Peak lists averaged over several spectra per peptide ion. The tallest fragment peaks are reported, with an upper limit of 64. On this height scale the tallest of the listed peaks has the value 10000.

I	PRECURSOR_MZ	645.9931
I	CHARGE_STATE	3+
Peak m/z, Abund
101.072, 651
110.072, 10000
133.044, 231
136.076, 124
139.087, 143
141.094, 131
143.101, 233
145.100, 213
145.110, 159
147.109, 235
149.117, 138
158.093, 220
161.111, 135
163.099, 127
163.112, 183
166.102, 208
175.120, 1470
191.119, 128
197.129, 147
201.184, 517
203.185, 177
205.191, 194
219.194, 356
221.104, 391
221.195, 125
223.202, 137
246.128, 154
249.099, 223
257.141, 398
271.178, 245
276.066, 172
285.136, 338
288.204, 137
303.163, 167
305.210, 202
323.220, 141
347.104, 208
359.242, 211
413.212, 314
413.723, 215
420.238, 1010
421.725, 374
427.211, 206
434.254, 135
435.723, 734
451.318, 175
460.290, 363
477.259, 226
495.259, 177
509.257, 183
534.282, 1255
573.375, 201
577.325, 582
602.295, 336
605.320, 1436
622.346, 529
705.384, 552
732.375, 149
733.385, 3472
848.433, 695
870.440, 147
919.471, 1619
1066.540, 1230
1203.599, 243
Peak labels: y1 (175.120), y2 (288.204), y3 (359.242), y4 (460.290), y5 (573.375), y7 (848.433), y8 (919.471), y9 (1066.540), b1 (420.238), b2 (477.259), b3 (534.282), b4 (605.320), b5 (733.385), b6 (870.440), b6 2+ (435.723), b7 2+ (509.257), b9 2+ (602.295), y1-NH3 (158.093), y2-NH3 (271.178), b6-NH3 2+ (427.211), a4 (577.325), a5 (705.384), internal HF-CO (257.141), internal DC[Carbamidomethyl] (276.066), internal HF (285.136), internal ADC[Carbamidomethyl] (347.104), imm(Q) (101.072), imm(H) (110.072), imm(C(cam)) (133.044), intact tag (305.210)
Ranking:
1) [iTRAQ8plex]-DGGAQHFADC[Carbamidomethyl]ITAIR - 99%
Modifications: an iTRAQ 8-plex tag on the N-terminus and carbamidomethylation on C10
Share of listed intensity explained: 80%
Protein: Lipoyl synthase (lipA, P60716)
Residues: 143-157

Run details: The sample was prepared from Escherichia coli. Frag. method: HCD.